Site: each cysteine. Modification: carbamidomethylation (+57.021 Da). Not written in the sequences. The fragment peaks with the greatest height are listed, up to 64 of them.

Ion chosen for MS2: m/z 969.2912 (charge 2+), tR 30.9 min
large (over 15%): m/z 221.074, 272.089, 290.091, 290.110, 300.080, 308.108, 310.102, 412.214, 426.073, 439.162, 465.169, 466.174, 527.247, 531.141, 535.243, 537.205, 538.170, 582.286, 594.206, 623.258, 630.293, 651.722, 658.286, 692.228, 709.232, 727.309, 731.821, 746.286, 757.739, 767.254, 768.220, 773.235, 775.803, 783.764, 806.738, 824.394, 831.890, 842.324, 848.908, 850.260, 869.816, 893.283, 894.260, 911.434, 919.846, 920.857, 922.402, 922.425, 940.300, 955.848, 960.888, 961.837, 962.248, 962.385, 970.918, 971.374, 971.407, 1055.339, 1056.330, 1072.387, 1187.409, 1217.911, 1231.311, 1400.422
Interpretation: SPLNDMS(+79.97)DDDDDDDSSD (prob. 0.99)
Mods: phosphorylation on S7
Monoisotopic mass: 1936.5677 Da
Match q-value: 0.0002
Protein match: Pleckstrin homology domain-containing family F member 2 (PLEKHF2, Q9H8W4)
Protein positions: 233-249
Protein's organism: Homo sapiens
Neutral mass: 1936.568 Da
Fragment annotation: 658.286 [b6], 940.300 [b8], 727.309 [b7-H3PO4], 1187.409 [b11-H3PO4], 842.324 [b8-H3PO4], 630.293 [a6], 1055.339 [b9], 412.214 [b4], 1400.422 [b12], 538.170 [y5], 1072.387 [b10-H3PO4], 221.074 [y2], 527.247 [b5], 768.220 [y7], 308.108 [y3]

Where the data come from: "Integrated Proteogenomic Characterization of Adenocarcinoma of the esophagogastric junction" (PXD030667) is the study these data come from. Sample origin: Homo sapiens. Proteins were subjected to digestion with trypsin. The data come from autoflex.